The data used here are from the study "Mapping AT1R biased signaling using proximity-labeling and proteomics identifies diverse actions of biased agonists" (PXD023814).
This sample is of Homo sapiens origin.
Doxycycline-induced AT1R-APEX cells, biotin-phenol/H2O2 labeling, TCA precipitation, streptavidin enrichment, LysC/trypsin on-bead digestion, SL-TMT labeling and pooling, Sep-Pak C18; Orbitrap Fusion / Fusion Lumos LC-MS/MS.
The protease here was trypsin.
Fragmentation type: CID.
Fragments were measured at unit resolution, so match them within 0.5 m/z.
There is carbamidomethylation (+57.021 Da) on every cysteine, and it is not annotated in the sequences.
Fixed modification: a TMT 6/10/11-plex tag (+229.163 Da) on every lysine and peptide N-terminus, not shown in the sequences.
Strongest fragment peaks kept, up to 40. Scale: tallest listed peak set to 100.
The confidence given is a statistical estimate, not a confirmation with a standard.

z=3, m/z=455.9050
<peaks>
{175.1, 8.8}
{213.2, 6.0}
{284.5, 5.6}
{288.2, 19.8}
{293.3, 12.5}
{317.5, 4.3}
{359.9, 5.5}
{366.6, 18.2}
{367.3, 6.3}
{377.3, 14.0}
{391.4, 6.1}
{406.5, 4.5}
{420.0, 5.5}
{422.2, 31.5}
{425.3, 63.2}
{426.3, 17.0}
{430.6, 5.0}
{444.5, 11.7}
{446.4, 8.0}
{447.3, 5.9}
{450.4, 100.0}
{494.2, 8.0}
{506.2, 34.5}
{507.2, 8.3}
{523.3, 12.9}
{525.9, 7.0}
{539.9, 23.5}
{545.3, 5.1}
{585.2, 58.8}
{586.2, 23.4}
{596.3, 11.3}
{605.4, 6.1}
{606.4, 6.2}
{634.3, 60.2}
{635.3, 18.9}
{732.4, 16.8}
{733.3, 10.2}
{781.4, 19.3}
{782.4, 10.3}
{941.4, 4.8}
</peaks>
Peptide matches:
#1 FEQFCHLR | 99%
Mods: only the fixed ones
Molecular formula: C59[13C]4H93N16[15N]O15S
Calculated mass: 1364.6862 Da
Precursor mass error: +5.1 ppm
Intensity explained: 68%
Source protein: Insulin receptor substrate 4 (IRS4, O14654)
Protein positions: 377-384
Organism: Homo sapiens
Precursor neutral mass: 1364.693 Da
Stretches of unproven order: none
Annotation: y3 425.3, b3 634.3, y4 585.2, b2 506.2, b6(2+) 539.9, y4+i 586.2, y2 288.2, b4 781.4, b3+i 635.3, y5(2+) 366.6, y3+i 426.3, y5 732.4, b1 377.3, y4(2+) 293.3, b7(2+) 596.3, b4+i 782.4, y5+i 733.3, y1 175.1, b2+i 507.2, a3 606.4, b4(2+) 391.4, y3(2+) 213.2, y6(2+) 430.6, b5 941.4